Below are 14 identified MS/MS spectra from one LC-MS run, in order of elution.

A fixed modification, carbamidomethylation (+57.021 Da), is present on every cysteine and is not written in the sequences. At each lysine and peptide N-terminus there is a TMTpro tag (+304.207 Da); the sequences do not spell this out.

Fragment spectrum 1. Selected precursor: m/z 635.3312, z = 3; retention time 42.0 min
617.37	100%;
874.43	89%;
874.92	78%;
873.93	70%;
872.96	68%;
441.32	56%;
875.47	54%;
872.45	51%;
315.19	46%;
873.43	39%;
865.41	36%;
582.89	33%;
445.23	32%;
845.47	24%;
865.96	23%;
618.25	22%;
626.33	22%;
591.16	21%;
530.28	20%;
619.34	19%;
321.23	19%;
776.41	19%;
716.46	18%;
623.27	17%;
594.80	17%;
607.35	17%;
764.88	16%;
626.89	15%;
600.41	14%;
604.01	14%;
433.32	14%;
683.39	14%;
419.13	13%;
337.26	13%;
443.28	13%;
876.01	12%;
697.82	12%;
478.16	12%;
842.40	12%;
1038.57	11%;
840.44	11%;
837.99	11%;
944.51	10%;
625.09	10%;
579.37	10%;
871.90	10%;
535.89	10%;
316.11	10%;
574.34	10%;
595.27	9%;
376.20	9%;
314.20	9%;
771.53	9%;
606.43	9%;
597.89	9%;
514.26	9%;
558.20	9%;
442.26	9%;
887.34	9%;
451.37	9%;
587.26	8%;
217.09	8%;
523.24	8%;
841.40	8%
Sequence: AGPGEEVTAQEEARR
Probability correct: 90%
Theoretical neutral mass: 1902.9720 Da | Share of listed intensity explained: 14% | Neutral mass: 1902.972 Da
Peak assignments: 314.20 y2-NH3; 376.20 b1; 433.32 b2; 514.26 y4-NH3 or b8-H2O++; 523.24 b8++; 530.28 b3 or y9++; 587.26 b4; 594.80 y10++; 716.46 b5; 764.88 y14++; 845.47 b6; 865.41 b14++; 944.51 b7

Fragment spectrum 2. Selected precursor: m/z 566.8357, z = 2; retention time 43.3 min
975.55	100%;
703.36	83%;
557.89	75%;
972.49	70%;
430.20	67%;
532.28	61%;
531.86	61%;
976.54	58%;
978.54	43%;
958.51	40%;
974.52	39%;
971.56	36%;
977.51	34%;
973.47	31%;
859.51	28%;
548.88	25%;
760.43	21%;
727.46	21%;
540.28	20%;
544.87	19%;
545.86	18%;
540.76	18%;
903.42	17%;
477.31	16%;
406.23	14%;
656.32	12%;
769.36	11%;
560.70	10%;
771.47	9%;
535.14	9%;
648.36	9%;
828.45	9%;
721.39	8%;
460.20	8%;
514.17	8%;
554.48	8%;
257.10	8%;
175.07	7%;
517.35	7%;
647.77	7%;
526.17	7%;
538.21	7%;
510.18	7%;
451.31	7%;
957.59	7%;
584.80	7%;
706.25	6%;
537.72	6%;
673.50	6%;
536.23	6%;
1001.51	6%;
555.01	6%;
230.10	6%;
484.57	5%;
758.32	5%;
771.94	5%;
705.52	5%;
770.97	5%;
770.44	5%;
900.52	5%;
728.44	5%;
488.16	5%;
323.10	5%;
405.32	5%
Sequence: TAPEGVVR
Probability correct: 99%
Theoretical neutral mass: 1131.6573 Da | Share of listed intensity explained: 31% | Neutral mass: 1131.657 Da
Peak assignments: 175.07 y1; 257.10 y2-NH3; 406.23 b1; 430.20 y4; 477.31 b2; 557.89 p-H2O++; 656.32 y6; 703.36 b4; 727.46 y7; 728.44 y7 M+1; 760.43 b5; 859.51 b6; 958.51 b7

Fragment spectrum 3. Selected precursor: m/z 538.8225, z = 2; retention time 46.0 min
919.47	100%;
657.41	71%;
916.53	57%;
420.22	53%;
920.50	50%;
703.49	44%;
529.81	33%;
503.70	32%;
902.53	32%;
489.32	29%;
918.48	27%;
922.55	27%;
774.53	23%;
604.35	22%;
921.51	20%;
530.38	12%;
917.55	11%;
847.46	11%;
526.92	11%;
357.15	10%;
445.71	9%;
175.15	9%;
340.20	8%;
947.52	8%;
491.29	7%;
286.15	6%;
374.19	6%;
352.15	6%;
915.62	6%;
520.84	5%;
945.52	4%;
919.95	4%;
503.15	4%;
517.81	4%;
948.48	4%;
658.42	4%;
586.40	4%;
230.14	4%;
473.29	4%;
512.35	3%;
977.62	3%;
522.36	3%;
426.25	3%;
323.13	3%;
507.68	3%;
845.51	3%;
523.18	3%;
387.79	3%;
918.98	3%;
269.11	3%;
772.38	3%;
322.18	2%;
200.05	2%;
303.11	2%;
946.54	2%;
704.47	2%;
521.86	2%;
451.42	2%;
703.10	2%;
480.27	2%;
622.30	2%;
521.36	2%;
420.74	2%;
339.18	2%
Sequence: DALVAQR
Probability correct: 99%
Theoretical neutral mass: 1075.6310 Da | Share of listed intensity explained: 38% | Neutral mass: 1075.630 Da
Peak assignments: 175.15 y1; 286.15 y2-NH3; 303.11 y2; 357.15 y3-NH3; 374.19 y3; 420.22 b1; 491.29 b2; 529.81 p-H2O++; 604.35 b3; 657.41 y6; 658.42 y6 M+1; 703.49 b4; 704.47 b4 M+1; 774.53 b5; 902.53 b6

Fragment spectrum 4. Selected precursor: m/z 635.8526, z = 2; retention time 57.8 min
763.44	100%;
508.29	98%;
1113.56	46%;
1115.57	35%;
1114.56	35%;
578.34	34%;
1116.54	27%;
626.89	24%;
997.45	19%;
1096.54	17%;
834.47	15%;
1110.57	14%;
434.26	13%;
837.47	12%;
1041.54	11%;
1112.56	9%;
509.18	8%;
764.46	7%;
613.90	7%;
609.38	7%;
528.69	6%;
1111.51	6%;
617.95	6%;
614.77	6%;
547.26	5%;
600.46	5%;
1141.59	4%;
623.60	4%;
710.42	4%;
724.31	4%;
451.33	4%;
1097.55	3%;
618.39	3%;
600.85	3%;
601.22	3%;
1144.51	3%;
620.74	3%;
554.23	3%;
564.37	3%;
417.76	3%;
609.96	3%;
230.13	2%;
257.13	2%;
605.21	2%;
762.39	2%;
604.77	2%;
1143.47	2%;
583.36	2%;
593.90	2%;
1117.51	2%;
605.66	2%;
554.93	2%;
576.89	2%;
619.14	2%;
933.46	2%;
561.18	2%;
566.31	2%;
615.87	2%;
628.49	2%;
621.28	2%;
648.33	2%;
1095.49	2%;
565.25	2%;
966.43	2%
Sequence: ELTDAYVR
Probability correct: 99%
Theoretical neutral mass: 1269.6890 Da | Share of listed intensity explained: 49% | Neutral mass: 1269.691 Da
Peak assignments: 257.13 y2-NH3; 434.26 b1; 508.29 y4; 509.18 y4 M+1; 547.26 b2; 605.21 y5-H2O; 626.89 p-H2O++; 724.31 y6; 763.44 b4; 764.46 b4 M+1; 834.47 b5; 837.47 y7; 997.45 b6; 1096.54 b7; 1097.55 b7 M+1

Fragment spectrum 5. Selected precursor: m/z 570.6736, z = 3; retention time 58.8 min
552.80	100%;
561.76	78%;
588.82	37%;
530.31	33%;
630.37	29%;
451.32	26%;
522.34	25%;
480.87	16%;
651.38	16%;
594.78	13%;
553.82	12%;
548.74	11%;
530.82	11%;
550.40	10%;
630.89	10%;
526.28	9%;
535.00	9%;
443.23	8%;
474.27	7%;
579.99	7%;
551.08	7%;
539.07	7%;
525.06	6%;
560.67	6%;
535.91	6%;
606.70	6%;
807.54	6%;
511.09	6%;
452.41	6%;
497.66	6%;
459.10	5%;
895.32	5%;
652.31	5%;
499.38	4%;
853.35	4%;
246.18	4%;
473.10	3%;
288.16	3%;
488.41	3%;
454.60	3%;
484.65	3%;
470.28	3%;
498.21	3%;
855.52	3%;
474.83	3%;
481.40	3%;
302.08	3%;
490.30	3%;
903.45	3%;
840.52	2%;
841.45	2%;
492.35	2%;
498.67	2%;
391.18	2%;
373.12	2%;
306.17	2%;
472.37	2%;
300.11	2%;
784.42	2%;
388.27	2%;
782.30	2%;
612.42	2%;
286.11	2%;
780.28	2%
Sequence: LANGATAGVEAK
Probability correct: 90%
Theoretical neutral mass: 1708.9969 Da | Share of listed intensity explained: 29% | Neutral mass: 1708.999 Da
Peak assignments: 451.32 y1; 480.87 b8++; 490.30 y7++; 522.34 y2; 526.28 y8++; 530.31 b9++; 594.78 b10++; 630.37 b11++; 651.38 y3; 652.31 y3 M+1; 807.54 y5; 903.45 b7

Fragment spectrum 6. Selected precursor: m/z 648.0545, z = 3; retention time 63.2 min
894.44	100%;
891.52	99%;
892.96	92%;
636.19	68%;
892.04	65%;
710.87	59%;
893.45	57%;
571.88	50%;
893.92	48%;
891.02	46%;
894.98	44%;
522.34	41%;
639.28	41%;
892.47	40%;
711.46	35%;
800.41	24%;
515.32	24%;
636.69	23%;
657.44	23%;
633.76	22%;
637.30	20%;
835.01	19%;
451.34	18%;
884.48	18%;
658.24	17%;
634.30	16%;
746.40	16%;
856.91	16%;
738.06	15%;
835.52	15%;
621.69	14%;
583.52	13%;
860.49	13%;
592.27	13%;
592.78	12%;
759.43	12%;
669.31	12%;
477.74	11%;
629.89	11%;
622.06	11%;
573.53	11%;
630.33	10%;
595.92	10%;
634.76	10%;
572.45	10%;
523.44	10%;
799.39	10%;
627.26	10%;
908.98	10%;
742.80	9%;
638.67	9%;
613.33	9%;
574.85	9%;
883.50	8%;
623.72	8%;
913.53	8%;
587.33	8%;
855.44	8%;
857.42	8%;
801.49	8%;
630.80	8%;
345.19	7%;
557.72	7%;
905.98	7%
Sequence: YKELYDAK
Probability correct: 90%
Theoretical neutral mass: 1941.1393 Da | Share of listed intensity explained: 18% | Neutral mass: 1941.142 Da
Peak assignments: 451.34 y1; 515.32 b3++; 522.34 y2; 523.44 y2 M+1; 571.88 b4++; 710.87 b6++; 746.40 b7++; 800.41 y4; 801.49 y4 M+1; 883.50 b2-NH3; 913.53 y5

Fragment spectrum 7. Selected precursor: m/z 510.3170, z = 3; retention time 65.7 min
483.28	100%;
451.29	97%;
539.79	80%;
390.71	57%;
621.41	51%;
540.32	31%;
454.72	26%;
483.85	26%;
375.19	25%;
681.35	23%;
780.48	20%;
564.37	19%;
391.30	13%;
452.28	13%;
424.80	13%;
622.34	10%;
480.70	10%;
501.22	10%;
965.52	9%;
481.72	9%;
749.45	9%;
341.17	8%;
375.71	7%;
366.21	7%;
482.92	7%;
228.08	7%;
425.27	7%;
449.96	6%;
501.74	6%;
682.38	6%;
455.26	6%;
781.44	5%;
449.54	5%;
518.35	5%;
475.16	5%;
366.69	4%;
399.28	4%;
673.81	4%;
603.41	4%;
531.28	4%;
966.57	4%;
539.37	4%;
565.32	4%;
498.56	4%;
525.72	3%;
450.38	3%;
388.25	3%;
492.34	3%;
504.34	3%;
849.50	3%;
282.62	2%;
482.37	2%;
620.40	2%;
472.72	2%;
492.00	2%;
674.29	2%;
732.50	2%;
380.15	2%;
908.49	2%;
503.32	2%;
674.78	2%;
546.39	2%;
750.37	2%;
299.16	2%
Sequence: NVYVQGLK
Probability correct: 99%
Theoretical neutral mass: 1527.9270 Da | Share of listed intensity explained: 73% | Neutral mass: 1527.929 Da
Peak assignments: 375.19 y4++; 390.71 b4++; 424.80 y5++; 451.29 y1; 452.28 y1 M+1; 454.72 b5++; 483.28 b6++; 501.22 b2-NH3; 518.35 b2; 539.79 b7++; 546.39 y2-H2O; 564.37 y2; 565.32 y2 M+1; 603.41 y3-H2O; 621.41 y3; 622.34 y3 M+1; 681.35 b3; 682.38 b3 M+1; 749.45 y4; 750.37 y4 M+1; 780.48 b4; 781.44 b4 M+1; 908.49 b5; 965.52 b6; 966.57 b6 M+1

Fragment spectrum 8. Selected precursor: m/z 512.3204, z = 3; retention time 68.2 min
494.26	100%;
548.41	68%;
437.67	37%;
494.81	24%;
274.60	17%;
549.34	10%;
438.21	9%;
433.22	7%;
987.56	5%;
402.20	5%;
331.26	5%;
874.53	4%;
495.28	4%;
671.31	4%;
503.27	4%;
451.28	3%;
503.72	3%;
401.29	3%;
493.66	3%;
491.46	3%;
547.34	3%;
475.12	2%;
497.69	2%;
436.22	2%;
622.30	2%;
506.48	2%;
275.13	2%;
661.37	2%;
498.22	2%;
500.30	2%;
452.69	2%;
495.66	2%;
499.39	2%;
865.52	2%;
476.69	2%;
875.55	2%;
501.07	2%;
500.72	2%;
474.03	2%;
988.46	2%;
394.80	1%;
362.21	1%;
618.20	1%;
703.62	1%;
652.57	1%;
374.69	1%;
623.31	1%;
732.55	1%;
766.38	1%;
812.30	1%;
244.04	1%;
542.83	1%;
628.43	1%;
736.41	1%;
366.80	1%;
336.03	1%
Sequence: AEGAGLALPK
Probability correct: 90%
Theoretical neutral mass: 1533.9376 Da | Share of listed intensity explained: 71% | Neutral mass: 1533.939 Da
Peak assignments: 274.60 y2++; 331.26 y3++; 402.20 b6++; 433.22 y1-H2O; 437.67 b7++; 451.28 y1; 494.26 b8++; 506.48 p-H2O+++; 548.41 y2; 549.34 y2 M+1; 661.37 y3; 874.53 b7; 875.55 b7 M+1; 987.56 b8; 988.46 b8 M+1

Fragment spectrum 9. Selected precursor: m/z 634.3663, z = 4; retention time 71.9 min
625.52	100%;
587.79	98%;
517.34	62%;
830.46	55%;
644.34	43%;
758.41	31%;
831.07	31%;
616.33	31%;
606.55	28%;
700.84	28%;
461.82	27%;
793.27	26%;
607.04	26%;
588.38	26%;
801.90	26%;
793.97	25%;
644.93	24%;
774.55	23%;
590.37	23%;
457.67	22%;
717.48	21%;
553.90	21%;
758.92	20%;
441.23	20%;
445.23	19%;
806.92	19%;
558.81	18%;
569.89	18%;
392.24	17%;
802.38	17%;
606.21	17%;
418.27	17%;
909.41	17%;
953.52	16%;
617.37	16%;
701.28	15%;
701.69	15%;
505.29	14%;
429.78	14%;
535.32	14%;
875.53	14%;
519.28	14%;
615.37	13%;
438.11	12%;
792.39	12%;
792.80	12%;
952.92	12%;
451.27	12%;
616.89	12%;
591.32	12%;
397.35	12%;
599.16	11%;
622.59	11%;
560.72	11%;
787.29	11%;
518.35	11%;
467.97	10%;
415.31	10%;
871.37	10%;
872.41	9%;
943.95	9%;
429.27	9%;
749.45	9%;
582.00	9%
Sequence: IVLSGTGSDLLHDESVRK
Probability correct: 99%
Theoretical neutral mass: 2533.4361 Da | Share of listed intensity explained: 34% | Neutral mass: 2533.436 Da
Peak assignments: 418.27 b1; 451.27 y1; 517.34 b2; 518.35 b2 M+1; 587.79 y13+++ or y7++; 644.34 y8++; 717.48 b4; 749.45 b12++ or y10-H2O++; 758.41 y10++; 774.55 b5; 801.90 y11++; 806.92 b13++; 830.46 y12++; 875.53 b6; 909.41 y14++; 952.92 y15++

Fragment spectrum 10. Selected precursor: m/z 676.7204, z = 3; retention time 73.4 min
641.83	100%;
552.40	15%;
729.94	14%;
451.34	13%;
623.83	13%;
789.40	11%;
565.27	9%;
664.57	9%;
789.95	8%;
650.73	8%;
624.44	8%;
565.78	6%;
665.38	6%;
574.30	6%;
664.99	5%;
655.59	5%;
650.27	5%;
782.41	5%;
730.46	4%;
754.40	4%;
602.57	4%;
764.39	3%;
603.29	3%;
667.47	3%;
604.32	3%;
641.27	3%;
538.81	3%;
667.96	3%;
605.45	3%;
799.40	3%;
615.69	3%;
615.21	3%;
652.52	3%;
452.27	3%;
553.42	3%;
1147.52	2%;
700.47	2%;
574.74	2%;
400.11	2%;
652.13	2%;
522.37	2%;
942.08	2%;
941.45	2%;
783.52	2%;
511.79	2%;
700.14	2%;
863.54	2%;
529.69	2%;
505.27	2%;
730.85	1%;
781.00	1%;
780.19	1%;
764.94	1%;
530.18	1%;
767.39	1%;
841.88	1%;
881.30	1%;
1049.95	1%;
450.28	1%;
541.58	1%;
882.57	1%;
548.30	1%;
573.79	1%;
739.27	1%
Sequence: GGTNILDTAVTETK
Probability correct: 90%
Theoretical neutral mass: 2027.1396 Da | Share of listed intensity explained: 61% | Neutral mass: 2027.139 Da
Peak assignments: 451.34 y1; 452.27 y1 M+1; 538.81 b8++; 552.40 y2; 553.42 y2 M+1; 565.27 b9-H2O++; 574.30 b9++; 623.83 b10++; 641.83 y9++; 664.57 y3-NH3; 729.94 b12-H2O++; 764.39 y4-H2O; 782.41 y4; 783.52 y4 M+1; 789.40 b13++; 1147.52 b9

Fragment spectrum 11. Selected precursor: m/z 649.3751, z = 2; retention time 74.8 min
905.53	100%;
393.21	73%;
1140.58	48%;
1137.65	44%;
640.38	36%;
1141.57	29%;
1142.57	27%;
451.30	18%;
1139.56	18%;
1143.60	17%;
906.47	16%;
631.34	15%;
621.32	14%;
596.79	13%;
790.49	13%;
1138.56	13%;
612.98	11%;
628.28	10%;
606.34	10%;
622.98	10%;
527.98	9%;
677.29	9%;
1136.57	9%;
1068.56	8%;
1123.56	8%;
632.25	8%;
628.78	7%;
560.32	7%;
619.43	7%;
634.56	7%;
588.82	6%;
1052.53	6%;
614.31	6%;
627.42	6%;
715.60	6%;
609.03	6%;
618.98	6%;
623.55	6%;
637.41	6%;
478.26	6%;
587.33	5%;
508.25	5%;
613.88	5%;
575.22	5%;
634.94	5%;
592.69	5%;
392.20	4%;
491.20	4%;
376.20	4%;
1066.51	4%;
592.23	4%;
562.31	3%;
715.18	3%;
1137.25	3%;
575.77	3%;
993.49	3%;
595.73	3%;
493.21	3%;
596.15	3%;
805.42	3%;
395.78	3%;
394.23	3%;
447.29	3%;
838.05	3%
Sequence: STLALDFAR
Probability correct: 99%
Theoretical neutral mass: 1296.7362 Da | Share of listed intensity explained: 41% | Neutral mass: 1296.736 Da
Peak assignments: 376.20 y3-NH3; 392.20 b1; 393.21 y3; 394.23 y3 M+1; 491.20 y4-NH3; 493.21 b2; 508.25 y4; 606.34 b3; 621.32 y5; 640.38 p-H2O++; 677.29 b4; 790.49 b5; 805.42 y7; 905.53 b6; 906.47 y8; 1052.53 b7; 1123.56 b8

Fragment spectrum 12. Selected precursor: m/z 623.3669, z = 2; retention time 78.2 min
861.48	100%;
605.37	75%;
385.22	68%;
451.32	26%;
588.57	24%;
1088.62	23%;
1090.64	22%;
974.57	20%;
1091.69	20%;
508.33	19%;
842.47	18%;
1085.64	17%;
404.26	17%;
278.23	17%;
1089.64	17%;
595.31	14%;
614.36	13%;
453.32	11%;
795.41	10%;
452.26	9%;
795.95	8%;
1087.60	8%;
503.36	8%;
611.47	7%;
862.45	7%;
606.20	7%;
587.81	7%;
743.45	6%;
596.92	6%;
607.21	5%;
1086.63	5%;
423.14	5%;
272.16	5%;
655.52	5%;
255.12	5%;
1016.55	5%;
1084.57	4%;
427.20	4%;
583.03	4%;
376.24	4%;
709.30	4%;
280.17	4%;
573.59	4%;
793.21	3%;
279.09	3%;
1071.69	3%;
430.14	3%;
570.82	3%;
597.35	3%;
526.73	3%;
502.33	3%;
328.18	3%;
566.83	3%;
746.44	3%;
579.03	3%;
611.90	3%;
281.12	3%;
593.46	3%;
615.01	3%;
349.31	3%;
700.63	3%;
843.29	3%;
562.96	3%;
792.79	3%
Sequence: VVGWDLPR
Probability correct: 99%
Theoretical neutral mass: 1244.7202 Da | Share of listed intensity explained: 39% | Neutral mass: 1244.719 Da
Peak assignments: 255.12 y2-NH3; 272.16 y2; 376.24 a1; 385.22 y3; 404.26 b1; 503.36 b2; 614.36 p-H2O++; 743.45 y6; 746.44 b4; 842.47 y7; 843.29 y7 M+1; 861.48 b5; 862.45 b5 M+1; 974.57 b6; 1071.69 b7

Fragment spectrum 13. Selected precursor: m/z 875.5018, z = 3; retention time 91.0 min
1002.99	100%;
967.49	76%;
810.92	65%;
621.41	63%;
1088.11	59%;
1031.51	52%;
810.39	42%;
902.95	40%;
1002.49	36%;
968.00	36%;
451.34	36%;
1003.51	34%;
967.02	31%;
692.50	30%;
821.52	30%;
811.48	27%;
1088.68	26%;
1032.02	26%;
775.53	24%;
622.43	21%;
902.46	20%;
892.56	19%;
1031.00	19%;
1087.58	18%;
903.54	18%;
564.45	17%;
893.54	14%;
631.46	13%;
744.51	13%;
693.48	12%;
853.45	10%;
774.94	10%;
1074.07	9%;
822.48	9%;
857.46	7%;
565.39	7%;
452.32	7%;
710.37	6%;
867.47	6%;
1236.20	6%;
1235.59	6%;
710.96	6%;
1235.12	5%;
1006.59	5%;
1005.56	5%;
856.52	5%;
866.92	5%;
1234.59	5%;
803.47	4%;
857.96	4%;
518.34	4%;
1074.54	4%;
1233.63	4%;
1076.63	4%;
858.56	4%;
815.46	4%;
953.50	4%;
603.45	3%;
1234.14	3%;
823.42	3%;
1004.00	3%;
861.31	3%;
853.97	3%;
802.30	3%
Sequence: ARPLTTAQFEEALAEAGLK
Probability correct: 99%
Theoretical neutral mass: 2623.4830 Da | Share of listed intensity explained: 55% | Neutral mass: 2623.484 Da
Peak assignments: 451.34 y1; 452.32 y1 M+1; 564.45 y2; 565.39 y2 M+1; 621.41 y3; 622.43 y3 M+1; 692.50 y4; 693.48 y4 M+1; 710.37 b10++; 774.94 b11++; 803.47 y5-H2O; 810.92 b12++; 821.52 y5; 822.48 y5 M+1; 857.96 b13-H2O++; 866.92 b13++; 892.56 y6; 893.54 y6 M+1; 902.95 b14++; 967.49 b15++; 1002.99 b16++; 1005.56 y7; 1031.51 b17++; 1076.63 y8; 1087.58 b18++

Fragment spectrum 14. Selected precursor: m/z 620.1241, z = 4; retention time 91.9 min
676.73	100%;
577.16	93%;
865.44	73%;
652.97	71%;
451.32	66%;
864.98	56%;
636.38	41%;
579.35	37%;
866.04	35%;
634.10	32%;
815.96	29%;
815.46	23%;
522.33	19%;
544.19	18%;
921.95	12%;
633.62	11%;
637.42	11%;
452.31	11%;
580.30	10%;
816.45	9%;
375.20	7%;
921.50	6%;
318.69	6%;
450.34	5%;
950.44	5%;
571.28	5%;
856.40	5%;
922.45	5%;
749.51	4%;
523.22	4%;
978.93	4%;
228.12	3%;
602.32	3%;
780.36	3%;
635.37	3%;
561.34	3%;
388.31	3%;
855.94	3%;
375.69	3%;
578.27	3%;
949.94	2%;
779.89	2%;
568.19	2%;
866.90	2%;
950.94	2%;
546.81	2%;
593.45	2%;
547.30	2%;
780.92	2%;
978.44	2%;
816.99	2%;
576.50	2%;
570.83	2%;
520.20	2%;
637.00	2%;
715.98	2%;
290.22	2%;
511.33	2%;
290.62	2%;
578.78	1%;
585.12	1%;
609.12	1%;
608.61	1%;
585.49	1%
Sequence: IAPPPAGLASHIEAVIGGAK
Probability correct: 90%
Theoretical neutral mass: 2476.4663 Da | Share of listed intensity explained: 37% | Neutral mass: 2476.467 Da
Peak assignments: 318.69 y4++; 375.20 y5++; 451.32 y1; 452.31 y1 M+1; 522.33 y2; 523.22 y2 M+1; 579.35 y3; 580.30 y3 M+1; 636.38 y4; 749.51 y5; 779.89 b13++; 815.96 b14++; 865.44 b15++; 921.95 b16++; 949.94 b17++

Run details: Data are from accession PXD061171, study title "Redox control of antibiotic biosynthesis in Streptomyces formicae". The sample material stems from Streptomyces formicae. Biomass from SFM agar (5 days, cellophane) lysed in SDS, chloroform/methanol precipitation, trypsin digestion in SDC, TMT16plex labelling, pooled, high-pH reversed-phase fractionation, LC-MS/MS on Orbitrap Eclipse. Sample conditions: material: whole-cell biomass; medium: SFM agar; time: 5 days growth. Proteins were proteolysed with trypsin. The measurements used Orbitrap Eclipse as the mass spectrometer and CID for fragmentation. Fragments were measured at unit resolution, so match them within 0.5 m/z.